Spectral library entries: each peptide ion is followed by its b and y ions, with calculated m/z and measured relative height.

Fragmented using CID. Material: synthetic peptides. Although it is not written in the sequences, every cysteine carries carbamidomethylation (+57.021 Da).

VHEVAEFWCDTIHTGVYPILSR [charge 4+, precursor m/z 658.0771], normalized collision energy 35
1881.859 [1] = b16, 1487.662 [1] = b12, 1273.531 [1] = b10, 1184.575 [1] = b20 2+
1142.632 [1] = y10, 1083.028 [1] = y18 2+, 1071.491 [1] = b18 2+, 1047.509 [1] = y17 2+
1005.573 [1] = y9, 998.473 [6] = b8, 982.988 [1] = y16 2+, 904.525 [1] = y8
891.899 [46] = b15 2+, 847.504 [1] = y7, 819.063 [3] = b21 3+, 816.414 [61] = y14 2+
812.864 [21] = b13 2+, 812.394 [21] = b7, 798.391 [2] = y20 3+, 755.377 [1] = y19 3+
748.435 [21] = y6, 744.335 [3] = b12 2+, 736.399 [36] = y13 2+, 722.354 [1] = y18 3+
714.663 [17] = b18 3+, 698.675 [2] = y17 3+, 687.793 [4] = b11 2+, 678.885 [9] = y12 2+
665.325 [7] = b6, 637.269 [5] = b10 2+, 628.362 [29] = y11 2+, 606.638 [32] = y15 3+
594.935 [7] = b15 3+, 585.372 [100] = y5, 579.755 [16] = b9 2+, 575.928 [1] = b14 3+
571.819 [3] = y10 2+, 544.612 [12] = y14 3+, 542.245 [1] = b13 3+, 536.283 [7] = b5
503.290 [1] = y9 2+, 499.740 [16] = b8 2+, 491.268 [1] = y13 3+, 488.319 [13] = y4
465.246 [1] = b4, 452.926 [1] = y12 3+, 424.255 [2] = y7 2+, 406.701 [3] = b7 2+
381.549 [1] = y10 3+, 375.235 [41] = y3, 374.721 [41] = y6 2+, 366.177 [1] = b3
333.166 [1] = b6 2+, 293.190 [40] = y5 2+, 262.151 [3] = y2, 237.135 [1] = b2
233.126 [1] = b4 2+

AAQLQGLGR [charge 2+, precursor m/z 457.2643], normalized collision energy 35
842.484 [1] = y8, 771.447 [12] = y7, 739.410 [5] = b8, 682.388 [31] = b7
643.389 [65] = y6, 569.304 [6] = b6, 530.305 [72] = y5, 512.283 [45] = b5
421.746 [10] = y8 2+, 402.246 [100] = y4, 386.227 [79] = y7 2+, 384.224 [39] = b4
345.224 [10] = y3, 322.198 [1] = y6 2+, 271.140 [37] = b3, 265.656 [1] = y5 2+
232.140 [52] = y2, 201.627 [1] = y4 2+, 175.119 [5] = y1, 143.081 [5] = b2

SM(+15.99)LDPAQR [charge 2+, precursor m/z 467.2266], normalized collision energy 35
846.414 [1] = y7, 759.334 [5] = b7, 699.378 [100] = y6, 631.276 [2] = b6
586.294 [45] = y5, 560.238 [1] = b5, 471.267 [9] = y4, 423.711 [6] = y7 2+
374.215 [1] = y3, 350.193 [2] = y6 2+, 348.159 [26] = b3, 303.178 [3] = y2
293.651 [1] = y5 2+, 236.137 [3] = y4 2+, 235.075 [58] = b2, 175.119 [5] = y1

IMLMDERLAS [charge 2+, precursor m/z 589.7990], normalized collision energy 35
1073.548 [3] = b9, 1065.507 [2] = y9, 1002.511 [11] = b8, 934.466 [43] = y8
889.427 [6] = b7, 821.382 [25] = y7, 733.326 [6] = b6, 690.342 [17] = y6
604.283 [5] = b5, 575.315 [15] = y5, 537.278 [100] = b9 2+, 533.257 [17] = y9 2+
501.759 [18] = b8 2+, 489.256 [5] = b4, 467.737 [13] = y8 2+, 446.272 [5] = y4
445.217 [7] = b7 2+, 411.195 [1] = y7 2+, 358.216 [11] = b3, 290.171 [2] = y3
288.161 [1] = y5 2+, 245.132 [14] = b2, 177.087 [2] = y2

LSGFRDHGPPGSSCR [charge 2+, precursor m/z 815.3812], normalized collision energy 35
1516.671 [1] = y14, 1455.643 [1] = b14, 1429.639 [1] = y13, 1372.618 [1] = y12
1295.613 [1] = b13, 1225.549 [1] = y11, 1208.581 [2] = b12, 1121.549 [1] = b11
1069.448 [7] = y10, 1064.527 [1] = b10, 967.474 [2] = b9, 954.421 [100] = y9
870.422 [7] = b8, 817.362 [1] = y8, 760.341 [16] = y7, 758.839 [5] = y14 2+
728.325 [4] = b14 2+, 676.341 [91] = b6, 663.288 [3] = y6, 648.310 [2] = b13 2+
613.278 [2] = y11 2+, 604.794 [10] = b12 2+, 566.235 [1] = y5, 561.314 [6] = b5
561.278 [6] = b11 2+, 535.228 [1] = y10 2+, 509.214 [1] = y4, 484.241 [1] = b9 2+
422.182 [1] = y3, 407.204 [1] = b7 2+, 405.213 [1] = b4, 380.674 [1] = y7 2+
335.150 [1] = y2, 258.145 [1] = b3

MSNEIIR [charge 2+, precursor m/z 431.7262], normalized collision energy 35
731.405 [92] = y6, 688.333 [11] = b6, 644.373 [100] = y5, 575.249 [21] = b5
530.330 [25] = y4, 462.165 [16] = b4, 401.287 [38] = y3, 366.206 [15] = y6 2+
333.123 [12] = b3, 322.690 [18] = y5 2+, 288.203 [21] = y2, 219.080 [32] = b2
175.119 [75] = y1

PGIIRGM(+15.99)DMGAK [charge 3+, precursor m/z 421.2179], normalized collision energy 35
1044.496 [1] = b10, 987.475 [1] = b9, 881.397 [1] = y8, 856.435 [1] = b8
741.408 [1] = b7, 725.296 [1] = y7, 668.274 [1] = y6, 594.372 [1] = b6
582.797 [100] = y11 2+, 558.270 [6] = b11 2+, 554.286 [32] = y10 2+, 537.351 [4] = b5
522.752 [10] = b10 2+, 521.239 [4] = y5, 497.744 [21] = y9 2+, 494.241 [2] = b9 2+
441.202 [2] = y8 2+, 428.721 [10] = b8 2+, 406.212 [25] = y4, 371.207 [2] = b7 2+
363.151 [1] = y7 2+, 275.171 [4] = y3, 269.179 [2] = b5 2+, 268.166 [3] = b3
261.123 [1] = y5 2+, 218.150 [1] = y2, 155.081 [6] = b2, 147.113 [4] = y1
138.089 [1] = y3 2+

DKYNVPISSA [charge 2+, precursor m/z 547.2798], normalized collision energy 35
1004.505 [1] = b9, 978.525 [1] = y9, 917.473 [6] = b8, 850.430 [3] = y8
830.441 [13] = b7, 717.357 [1] = b6, 687.367 [2] = y7, 620.304 [81] = b5
573.324 [4] = y6, 521.235 [6] = b4, 502.756 [38] = b9 2+, 474.256 [100] = y5
459.240 [4] = b8 2+, 407.193 [2] = b3, 377.203 [1] = y4, 359.182 [2] = b6 2+
310.656 [1] = b5 2+, 264.119 [5] = y3, 244.129 [2] = b2, 177.087 [2] = y2